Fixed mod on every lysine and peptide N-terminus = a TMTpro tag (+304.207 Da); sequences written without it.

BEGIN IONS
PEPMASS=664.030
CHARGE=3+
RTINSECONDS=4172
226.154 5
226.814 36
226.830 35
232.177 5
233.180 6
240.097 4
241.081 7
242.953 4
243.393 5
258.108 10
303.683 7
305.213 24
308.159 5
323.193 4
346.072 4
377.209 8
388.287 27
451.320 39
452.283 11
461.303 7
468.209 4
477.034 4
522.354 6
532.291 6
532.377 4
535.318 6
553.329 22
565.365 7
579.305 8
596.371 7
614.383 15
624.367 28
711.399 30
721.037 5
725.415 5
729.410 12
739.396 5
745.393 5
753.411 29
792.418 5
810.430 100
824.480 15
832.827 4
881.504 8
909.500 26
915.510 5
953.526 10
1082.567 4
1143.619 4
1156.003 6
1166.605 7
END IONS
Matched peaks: y1+ +K 451.320 | y2+ +Y 614.383 | y3+ +D[-18.0106] 711.399 | y4+ +I 824.480 | y5+ +E 953.526 | b1+ +F 452.283 | b2+ +T 553.329 | b3+ +A 624.367 | b4+ +E 753.411 | b5+ +G 810.430 | b6+ +V 909.500 | b8+ +QE 1166.605 | y6-H2O++ 532.291 | b2-H2O+ 535.318 | b5-H2O+ 792.418 | a3+ 596.371 | a4+ 725.415 | a6+ 881.504 | int(QE-H2O) 240.097 | int(QE) 258.108 | int(QEID[-18.0106]) 468.209 | tag ion 305.213
Putative IDs:
1. FTAEGVQEID[-18.0106]YK | probable, 85%
2. another sequence or form | unlikely, 15%
Bonds covered: 11 of 11 | Measured neutral mass: 1989.068 Da

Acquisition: Enzyme used for proteolysis: trypsin. The spectra were recorded on Orbitrap Fusion Lumos.